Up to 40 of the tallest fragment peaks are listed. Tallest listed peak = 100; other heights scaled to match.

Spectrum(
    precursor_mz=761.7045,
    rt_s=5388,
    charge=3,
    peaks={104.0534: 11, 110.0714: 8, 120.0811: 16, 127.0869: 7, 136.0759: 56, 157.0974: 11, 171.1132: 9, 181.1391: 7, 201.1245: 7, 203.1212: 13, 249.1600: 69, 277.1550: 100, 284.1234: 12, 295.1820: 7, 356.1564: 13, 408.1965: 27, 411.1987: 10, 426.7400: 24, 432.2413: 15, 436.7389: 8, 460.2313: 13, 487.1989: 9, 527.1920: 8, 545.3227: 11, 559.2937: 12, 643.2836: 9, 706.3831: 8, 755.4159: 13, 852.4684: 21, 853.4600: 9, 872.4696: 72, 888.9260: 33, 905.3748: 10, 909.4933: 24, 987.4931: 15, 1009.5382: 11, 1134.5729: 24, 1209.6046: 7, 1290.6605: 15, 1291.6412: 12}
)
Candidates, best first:
* YIMVPSGNMGVFDPTEIHNR(+6) (99%)
Calculated mass: 2282.0919 Da; Precursor error: -0.1 ppm; Explained intensity: 69%; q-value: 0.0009
Peak annotations:
imm M 104.05
imm H 110.07
imm F 120.08
imm Y 136.08
GV internal 157.10
y1 181.14
a2 249.16
b2 277.16
y2 295.18
PSGN internal 356.16
b3 408.20
y3 432.24
y7^2+ 436.74
PSGNM internal 487.20
y4 545.32
y7 872.47
y16^2+ 888.93
y8 987.49
y9 1134.57
y11 1290.66

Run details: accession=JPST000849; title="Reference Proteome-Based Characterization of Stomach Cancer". Sample: Homo sapiens. Digest: trypsin. Spectra were recorded on Q Exactive using HCD fragmentation.